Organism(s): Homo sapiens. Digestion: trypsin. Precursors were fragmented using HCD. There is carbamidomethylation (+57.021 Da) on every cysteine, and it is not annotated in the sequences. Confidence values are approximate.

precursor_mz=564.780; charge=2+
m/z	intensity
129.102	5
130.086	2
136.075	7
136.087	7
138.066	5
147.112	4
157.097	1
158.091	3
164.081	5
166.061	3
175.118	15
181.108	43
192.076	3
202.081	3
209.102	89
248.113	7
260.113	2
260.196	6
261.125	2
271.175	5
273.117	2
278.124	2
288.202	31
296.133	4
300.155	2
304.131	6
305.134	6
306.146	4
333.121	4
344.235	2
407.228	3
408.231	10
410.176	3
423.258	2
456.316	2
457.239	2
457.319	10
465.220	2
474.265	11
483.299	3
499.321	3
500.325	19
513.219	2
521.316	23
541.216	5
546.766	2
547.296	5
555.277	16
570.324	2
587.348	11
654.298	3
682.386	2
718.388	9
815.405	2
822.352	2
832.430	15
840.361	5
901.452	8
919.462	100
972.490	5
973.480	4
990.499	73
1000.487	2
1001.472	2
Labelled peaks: y1 +R (175.12), y2 +L (288.20), y4 +GE (474.27), y5 +L (587.35), y6 +M (718.39), y7 +N (832.43), y8 +S (919.46), y9 +A (990.50), b2 +HA (209.10), b3 +S (296.13), b4 +N (410.18), b5 +M (541.22), b6 +L (654.30), b8 +GE (840.36), y1-17 (158.09), y2-17 (271.18), y4-17 (457.24), y5-17 (570.32), y7-17 (815.41), y8-18 (901.45), y9-18 (972.49), y9-17 (973.48), b3-18 (278.12), b8-18 (822.35), a2 (181.11), a5 (513.22), p-18^2 (555.28), int SN (202.08), int ASN (273.12), int LGE (300.16), int SNM (333.12)
Best match: HASNMLGELR selected as M+1 90%
PTMs: none
Chemical formula: C46H78N16O15S
Monoisotopic mass: 1126.5553 Da
Protein: Vacuolar protein sorting-associated protein 35 (VPS35, Q96QK1)
Location: 45-54
Species: Homo sapiens
Precursor neutral mass: 1127.545 Da (M+1 peak)
Order not fixed by the main ion series: G7-E8